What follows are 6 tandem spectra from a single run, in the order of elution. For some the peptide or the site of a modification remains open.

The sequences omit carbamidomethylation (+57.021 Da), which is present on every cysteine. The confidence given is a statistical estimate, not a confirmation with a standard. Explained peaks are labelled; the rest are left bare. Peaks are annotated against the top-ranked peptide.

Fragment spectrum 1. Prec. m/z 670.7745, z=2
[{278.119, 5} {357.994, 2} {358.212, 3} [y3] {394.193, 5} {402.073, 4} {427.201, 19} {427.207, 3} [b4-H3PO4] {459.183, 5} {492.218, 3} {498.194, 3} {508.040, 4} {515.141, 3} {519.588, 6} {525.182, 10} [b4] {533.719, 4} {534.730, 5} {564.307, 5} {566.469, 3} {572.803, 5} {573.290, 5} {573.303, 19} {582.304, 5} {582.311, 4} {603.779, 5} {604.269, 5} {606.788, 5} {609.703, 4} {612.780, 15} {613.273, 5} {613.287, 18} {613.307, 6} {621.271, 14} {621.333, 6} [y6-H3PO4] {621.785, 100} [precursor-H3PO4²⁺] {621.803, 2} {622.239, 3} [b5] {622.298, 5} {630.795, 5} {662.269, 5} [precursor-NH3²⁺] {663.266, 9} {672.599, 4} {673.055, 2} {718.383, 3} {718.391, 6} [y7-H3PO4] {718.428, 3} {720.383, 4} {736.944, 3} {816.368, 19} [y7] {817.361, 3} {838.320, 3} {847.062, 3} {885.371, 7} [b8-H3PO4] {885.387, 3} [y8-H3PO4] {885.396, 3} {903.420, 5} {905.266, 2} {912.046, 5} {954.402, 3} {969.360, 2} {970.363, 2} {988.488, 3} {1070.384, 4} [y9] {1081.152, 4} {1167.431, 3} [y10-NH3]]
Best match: RNSS[Phospho]PPPS[Phospho]PNK, probability 90% or RNS[Phospho]SPPPS[Phospho]PNK, probability 5%
Localization is not certain.
Modifications: phosphorylation on S4 and phosphorylation on S8
Chemical formula: C49H83N17O23P2
Protein's organism: Homo sapiens
Precursor neutral mass: 1339.534 Da
Order not shown by the fragments: R1-N2, S3-S4, P6-S8, P9-K11

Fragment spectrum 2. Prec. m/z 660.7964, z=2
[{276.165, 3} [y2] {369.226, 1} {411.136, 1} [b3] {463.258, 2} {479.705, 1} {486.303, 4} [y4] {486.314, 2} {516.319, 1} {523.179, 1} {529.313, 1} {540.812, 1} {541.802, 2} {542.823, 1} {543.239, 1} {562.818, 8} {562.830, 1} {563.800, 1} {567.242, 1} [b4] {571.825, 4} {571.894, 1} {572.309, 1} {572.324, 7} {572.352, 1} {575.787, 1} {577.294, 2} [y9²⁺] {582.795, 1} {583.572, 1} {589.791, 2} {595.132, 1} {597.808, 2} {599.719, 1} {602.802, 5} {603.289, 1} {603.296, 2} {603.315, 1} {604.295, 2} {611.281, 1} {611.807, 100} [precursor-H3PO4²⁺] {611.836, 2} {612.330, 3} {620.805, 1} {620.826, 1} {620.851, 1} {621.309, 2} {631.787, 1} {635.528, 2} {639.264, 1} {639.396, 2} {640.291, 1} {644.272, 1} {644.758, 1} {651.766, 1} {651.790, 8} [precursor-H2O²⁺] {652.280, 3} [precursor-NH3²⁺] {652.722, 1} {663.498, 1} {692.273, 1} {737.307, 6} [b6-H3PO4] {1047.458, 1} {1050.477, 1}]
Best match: S[Phospho]RSRTS[Phospho]PITR, probability 80% or SRS[Phospho]RTS[Phospho]PITR, probability 10% or S[Phospho]RSRT[Phospho]SPITR, probability 5%
Localization is not certain.
Protein's organism: Homo sapiens
Precursor neutral mass: 1319.578 Da

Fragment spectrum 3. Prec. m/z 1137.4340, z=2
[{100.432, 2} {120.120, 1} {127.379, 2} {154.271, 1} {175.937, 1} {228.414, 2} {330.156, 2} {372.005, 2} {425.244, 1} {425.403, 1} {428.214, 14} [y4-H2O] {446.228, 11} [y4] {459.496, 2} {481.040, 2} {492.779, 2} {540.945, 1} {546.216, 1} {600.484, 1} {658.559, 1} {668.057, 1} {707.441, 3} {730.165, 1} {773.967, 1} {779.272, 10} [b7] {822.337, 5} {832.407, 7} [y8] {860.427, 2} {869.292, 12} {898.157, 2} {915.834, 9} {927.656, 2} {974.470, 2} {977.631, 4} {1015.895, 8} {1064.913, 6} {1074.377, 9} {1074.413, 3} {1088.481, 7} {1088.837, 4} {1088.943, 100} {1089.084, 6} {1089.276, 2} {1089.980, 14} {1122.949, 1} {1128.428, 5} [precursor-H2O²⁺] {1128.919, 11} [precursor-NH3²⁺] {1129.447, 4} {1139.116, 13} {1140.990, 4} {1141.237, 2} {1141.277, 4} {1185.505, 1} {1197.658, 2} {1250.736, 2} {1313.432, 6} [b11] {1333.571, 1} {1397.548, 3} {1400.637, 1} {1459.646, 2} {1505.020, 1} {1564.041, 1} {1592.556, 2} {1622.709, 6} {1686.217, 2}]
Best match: [Gln->pyro-Glu]-QRGS[Phospho]ETGS[Phospho]ETHESDLAPSDK, probability 25% or [Gln->pyro-Glu]-QRGS[Phospho]ETGSET[Phospho]HESDLAPSDK, probability 15% or [Gln->pyro-Glu]-QRGSET[Phospho]GS[Phospho]ETHESDLAPSDK, probability 5%
Localization is not certain.
Precursor neutral mass: 2272.853 Da

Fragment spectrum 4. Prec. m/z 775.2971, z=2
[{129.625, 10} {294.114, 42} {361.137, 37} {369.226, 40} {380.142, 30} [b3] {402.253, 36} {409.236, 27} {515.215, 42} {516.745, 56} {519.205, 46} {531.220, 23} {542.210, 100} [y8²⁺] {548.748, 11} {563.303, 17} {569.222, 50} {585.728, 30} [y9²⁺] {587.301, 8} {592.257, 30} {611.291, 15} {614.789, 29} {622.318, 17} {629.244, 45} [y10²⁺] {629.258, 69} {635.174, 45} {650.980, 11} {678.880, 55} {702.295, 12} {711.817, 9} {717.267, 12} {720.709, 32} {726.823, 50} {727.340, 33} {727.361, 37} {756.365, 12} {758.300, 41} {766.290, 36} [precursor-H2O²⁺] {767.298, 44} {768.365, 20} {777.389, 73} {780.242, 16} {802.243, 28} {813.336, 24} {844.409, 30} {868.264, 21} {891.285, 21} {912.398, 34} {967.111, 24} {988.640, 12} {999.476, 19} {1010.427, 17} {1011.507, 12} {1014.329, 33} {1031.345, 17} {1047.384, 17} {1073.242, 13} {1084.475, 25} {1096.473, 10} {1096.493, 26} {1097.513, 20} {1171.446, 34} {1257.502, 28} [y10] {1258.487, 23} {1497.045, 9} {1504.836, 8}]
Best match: YESSSY[Phospho]TDQFSR, probability 65% or YESSSYTDQFS[Phospho]R, probability 5% or YESSS[Phospho]YTDQFSR, probability 5%
Localization is not certain.
Precursor neutral mass: 1548.580 Da

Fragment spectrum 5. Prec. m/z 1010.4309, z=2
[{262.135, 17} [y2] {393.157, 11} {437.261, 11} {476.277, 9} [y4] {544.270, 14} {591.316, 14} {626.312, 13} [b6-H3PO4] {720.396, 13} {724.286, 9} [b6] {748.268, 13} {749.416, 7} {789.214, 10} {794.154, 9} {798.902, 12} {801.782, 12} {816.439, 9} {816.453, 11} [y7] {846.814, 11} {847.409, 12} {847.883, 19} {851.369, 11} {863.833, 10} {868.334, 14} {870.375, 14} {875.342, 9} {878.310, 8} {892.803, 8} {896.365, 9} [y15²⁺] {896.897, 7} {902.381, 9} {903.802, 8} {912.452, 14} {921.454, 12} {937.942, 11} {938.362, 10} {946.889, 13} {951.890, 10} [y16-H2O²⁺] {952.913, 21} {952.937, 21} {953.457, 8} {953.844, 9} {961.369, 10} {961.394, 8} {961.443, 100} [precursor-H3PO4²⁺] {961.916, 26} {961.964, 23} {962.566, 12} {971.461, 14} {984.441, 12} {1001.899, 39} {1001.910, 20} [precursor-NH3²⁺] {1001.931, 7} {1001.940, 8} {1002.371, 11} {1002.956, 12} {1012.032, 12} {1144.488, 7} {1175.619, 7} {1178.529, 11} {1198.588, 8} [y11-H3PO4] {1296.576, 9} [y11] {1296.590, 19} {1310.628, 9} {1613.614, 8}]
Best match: VETVS[Phospho]QPSES[Phospho]PKDTIDK, probability 55% or VETVS[Phospho]QPS[Phospho]ESPKDTIDK, probability 15% or VET[Phospho]VSQPSES[Phospho]PKDTIDK, probability 15% or VET[Phospho]VSQPS[Phospho]ESPKDTIDK, probability 5%
Localization is not certain.
Protein's organism: Homo sapiens
Precursor neutral mass: 2018.847 Da

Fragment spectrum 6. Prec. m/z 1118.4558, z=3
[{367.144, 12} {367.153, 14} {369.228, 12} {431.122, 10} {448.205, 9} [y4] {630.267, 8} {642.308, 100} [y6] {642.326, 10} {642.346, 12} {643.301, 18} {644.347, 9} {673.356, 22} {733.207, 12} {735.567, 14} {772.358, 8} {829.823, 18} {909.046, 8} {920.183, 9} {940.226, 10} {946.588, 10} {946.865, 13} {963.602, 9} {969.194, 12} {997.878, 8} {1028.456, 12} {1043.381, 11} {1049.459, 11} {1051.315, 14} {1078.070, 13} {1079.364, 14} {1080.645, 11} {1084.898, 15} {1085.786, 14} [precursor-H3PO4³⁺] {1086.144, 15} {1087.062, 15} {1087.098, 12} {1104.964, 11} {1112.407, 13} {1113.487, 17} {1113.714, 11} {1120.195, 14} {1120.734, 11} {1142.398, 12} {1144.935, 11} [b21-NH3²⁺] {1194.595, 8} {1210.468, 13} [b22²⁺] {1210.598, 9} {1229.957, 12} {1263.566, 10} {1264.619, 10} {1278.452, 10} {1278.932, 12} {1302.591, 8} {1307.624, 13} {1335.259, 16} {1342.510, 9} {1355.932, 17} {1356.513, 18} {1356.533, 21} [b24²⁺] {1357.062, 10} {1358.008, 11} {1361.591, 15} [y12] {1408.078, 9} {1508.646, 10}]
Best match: ITETGAVKPTGECS[Phospho]GEQS[Phospho]PDTNYEPPGEDK, probability 20% or ITET[Phospho]GAVKPTGECSGEQS[Phospho]PDTNYEPPGEDK, probability 10% or IT[Phospho]ETGAVKPTGECSGEQS[Phospho]PDTNYEPPGEDK, probability 10% or ITETGAVKPT[Phospho]GECSGEQS[Phospho]PDTNYEPPGEDK, probability 10%
Localization is not certain.
Precursor neutral mass: 3352.346 Da

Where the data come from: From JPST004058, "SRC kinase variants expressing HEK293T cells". organism=Homo sapiens. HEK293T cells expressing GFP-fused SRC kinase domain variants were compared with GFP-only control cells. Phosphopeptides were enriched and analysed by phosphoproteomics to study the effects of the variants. Recorded for this sample: strain: HEK293T; material: cell lysate; extract: TiO2 phosphopeptide enrichment. Cleavage enzyme: trypsin.